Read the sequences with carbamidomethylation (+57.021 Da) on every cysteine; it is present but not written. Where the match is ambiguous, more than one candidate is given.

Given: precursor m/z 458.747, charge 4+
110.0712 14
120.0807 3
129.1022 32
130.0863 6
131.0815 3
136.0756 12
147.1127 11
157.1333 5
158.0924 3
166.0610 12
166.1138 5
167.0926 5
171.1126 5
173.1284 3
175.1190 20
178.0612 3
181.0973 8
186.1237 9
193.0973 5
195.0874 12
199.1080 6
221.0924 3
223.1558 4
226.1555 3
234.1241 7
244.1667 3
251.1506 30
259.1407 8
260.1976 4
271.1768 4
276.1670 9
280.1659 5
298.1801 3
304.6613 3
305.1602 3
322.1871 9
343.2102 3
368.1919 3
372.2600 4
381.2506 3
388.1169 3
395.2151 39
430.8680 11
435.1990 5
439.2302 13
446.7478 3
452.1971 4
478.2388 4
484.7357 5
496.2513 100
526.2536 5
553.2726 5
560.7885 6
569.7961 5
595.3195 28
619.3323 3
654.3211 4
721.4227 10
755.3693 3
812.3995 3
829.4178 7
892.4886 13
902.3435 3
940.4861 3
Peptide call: IHASSGTTGKPTVVGYTR - secure, 99%
Theoretical neutral mass: 1830.9588 Da
Intensity explained: 58%
Bond coverage: 12 of 17
Protein: Phenylacetate-coenzyme A ligase (GQ588_11140, A0A857DII4)
Position in protein: 74-91
Order not fixed by the main ion series: I1-H2, G9-K10, P11-T12, V14-G15
Ion assignments:
110.0712 14 Imm-H
120.0807 3 unassigned
129.1022 32 unassigned
130.0863 6 unassigned
131.0815 3 unassigned
136.0756 12 Imm-Y
147.1127 11 unassigned
157.1333 5 unassigned
158.0924 3 y1-NH3
166.0610 12 unassigned
166.1138 5 unassigned
167.0926 5 unassigned
171.1126 5 internal PT-CO
173.1284 3 unassigned
175.1190 20 y1
178.0612 3 unassigned
181.0973 8 internal PT-H2O
186.1237 9 internal GK
193.0973 5 internal GY-CO
195.0874 12 unassigned
199.1080 6 internal PT
221.0924 3 internal GY
223.1558 4 a2
226.1555 3 internal KP
234.1241 7 unassigned
244.1667 3 unassigned
251.1506 30 b2
259.1407 8 y2-NH3
260.1976 4 unassigned
271.1768 4 unassigned
276.1670 9 y2
280.1659 5 unassigned
298.1801 3 unassigned
304.6613 3 unassigned
305.1602 3 unassigned
322.1871 9 b3
343.2102 3 unassigned
368.1919 3 unassigned
372.2600 4 unassigned
381.2506 3 unassigned
388.1169 3 unassigned
395.2151 39 unassigned
430.8680 11 unassigned
435.1990 5 unassigned
439.2302 13 y3
446.7478 3 y8(2+)
452.1971 4 unassigned
478.2388 4 b5-H2O
484.7357 5 unassigned
496.2513 100 b5
526.2536 5 unassigned
553.2726 5 b6
560.7885 6 b12-H2O(2+)
569.7961 5 b12(2+)
595.3195 28 y5
619.3323 3 b13(2+)
654.3211 4 b7
721.4227 10 unassigned
755.3693 3 b8
812.3995 3 unassigned
829.4178 7 unassigned
892.4886 13 y8
902.3435 3 unassigned
940.4861 3 b10

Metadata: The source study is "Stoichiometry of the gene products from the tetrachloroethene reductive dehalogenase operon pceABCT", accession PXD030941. The specimen is from Dehalobacter restrictus. Proteolysis: trypsin. Acquisition: HCD on Orbitrap Exploris 480.